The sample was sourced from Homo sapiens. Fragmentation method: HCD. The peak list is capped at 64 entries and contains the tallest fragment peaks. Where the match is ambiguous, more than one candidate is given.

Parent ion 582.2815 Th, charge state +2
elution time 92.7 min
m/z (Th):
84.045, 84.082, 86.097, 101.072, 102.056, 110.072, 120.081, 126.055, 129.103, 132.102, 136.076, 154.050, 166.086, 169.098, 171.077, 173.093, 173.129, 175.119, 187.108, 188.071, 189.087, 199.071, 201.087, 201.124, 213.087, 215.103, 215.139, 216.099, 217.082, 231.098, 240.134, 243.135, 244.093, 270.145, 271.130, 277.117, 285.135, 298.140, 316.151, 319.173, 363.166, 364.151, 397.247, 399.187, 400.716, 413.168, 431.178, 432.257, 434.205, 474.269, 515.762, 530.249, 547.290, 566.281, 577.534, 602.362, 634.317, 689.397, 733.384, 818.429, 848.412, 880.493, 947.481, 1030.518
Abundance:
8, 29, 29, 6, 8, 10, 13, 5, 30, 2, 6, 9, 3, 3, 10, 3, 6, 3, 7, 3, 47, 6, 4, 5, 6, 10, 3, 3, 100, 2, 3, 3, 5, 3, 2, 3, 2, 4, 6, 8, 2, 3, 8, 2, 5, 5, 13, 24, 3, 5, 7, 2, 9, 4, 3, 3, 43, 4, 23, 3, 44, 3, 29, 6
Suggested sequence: SEVDVSDLGSR
Assignment confidence: near certain
Close rivals: n/a
Formula: C46H78N14O21; Monoisotopic mass: 1162.5466 Da; Protein match: Single Ig IL-1-related receptor (SIGIRR, Q6IA17); Protein positions: 383-393; Precursor neutral mass: 1162.548 Da
Annotation:
- y1, 175.119
- y3, 319.173
- y4, 432.257
- y5, 547.290
- y6, 634.317
- y7, 733.384
- y8, 848.412
- y9, 947.481
- b2, 217.082
- b3, 316.151
- b4, 431.178
- b5, 530.249
- b2-H2O, 199.071
- b3-H2O, 298.140
- b4-H2O, 413.168
- a2, 189.087
- int VS-H2O, 169.098
- int VS, 187.108
- int VD, 215.103
- Imm-E-H2O, 84.045
- Imm-L/I, 86.097
- Imm-E, 102.056